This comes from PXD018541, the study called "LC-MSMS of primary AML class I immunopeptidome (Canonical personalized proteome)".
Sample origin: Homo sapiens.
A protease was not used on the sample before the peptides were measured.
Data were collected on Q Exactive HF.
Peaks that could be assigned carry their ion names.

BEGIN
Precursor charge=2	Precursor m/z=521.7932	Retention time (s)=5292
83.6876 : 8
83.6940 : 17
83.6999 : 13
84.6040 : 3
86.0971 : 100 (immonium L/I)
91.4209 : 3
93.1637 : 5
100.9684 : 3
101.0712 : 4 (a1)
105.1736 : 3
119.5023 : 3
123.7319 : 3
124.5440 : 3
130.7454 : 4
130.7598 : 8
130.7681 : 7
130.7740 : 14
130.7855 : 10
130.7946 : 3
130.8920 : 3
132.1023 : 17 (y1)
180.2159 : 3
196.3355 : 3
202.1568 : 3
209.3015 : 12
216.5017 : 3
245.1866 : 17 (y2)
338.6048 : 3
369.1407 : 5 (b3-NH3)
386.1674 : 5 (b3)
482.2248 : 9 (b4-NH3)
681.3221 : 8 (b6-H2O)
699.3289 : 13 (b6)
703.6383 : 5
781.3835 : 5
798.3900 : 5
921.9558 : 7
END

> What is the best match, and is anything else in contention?
QEQIEAVLL
How sure: firm, 99%